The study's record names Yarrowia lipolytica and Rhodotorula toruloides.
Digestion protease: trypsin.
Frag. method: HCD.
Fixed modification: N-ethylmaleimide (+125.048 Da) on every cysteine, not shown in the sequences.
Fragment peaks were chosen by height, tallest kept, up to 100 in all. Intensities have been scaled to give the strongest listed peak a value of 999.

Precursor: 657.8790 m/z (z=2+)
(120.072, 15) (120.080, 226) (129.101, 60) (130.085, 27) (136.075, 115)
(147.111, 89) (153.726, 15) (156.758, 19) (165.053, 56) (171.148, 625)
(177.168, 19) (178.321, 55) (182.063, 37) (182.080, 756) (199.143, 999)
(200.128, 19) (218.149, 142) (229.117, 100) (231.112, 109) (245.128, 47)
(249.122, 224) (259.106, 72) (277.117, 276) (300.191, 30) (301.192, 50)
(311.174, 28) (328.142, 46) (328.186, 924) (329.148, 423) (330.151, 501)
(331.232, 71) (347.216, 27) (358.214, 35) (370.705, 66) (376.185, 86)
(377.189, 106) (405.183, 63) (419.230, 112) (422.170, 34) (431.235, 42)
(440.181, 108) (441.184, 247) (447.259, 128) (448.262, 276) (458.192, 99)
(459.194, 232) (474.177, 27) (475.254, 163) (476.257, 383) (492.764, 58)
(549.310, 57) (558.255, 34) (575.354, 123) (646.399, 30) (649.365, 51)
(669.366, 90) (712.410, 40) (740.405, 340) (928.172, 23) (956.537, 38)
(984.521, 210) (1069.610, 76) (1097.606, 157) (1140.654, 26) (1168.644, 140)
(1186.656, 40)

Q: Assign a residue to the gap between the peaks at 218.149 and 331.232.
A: That is a gap of 113.083, so it matches leucine or isoleucine (L/I) (residue mass 113.084).

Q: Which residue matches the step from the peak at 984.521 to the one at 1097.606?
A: The step is 113.085; leucine or isoleucine (L/I) has residue mass 113.084 and matches it.

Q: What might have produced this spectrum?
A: RGSSPALAPFLAK
Confidence: very strong, 99%
Other possibilities: none

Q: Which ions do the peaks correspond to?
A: 120.080 = F immonium, 129.101 = y1-H2O, 130.085 = y1-NH3, 147.111 = y1, 218.149 = y2, 331.232 = y3, 358.214 = int PFL, 370.705 = b8++, 419.230 = b9++, 492.764 = b10++, 549.310 = b11++, 575.354 = y5, 649.365 = precursor-NH3++, 669.366 = b7, 712.410 = a8, 740.405 = b8, 984.521 = b10, 1069.610 = a11, 1097.606 = b11, 1140.654 = a12, 1168.644 = b12

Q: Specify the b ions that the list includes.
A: b7, b8, b9, b10, b11 and b12.

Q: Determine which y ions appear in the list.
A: y1, y2, y3 and y5.

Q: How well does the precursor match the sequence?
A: The mass error is -1.6 ppm, as the calculated m/z is 657.8801.

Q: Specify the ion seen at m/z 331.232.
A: m/z 331.232 is y3: the last 3 residues (LAK), charge 1+.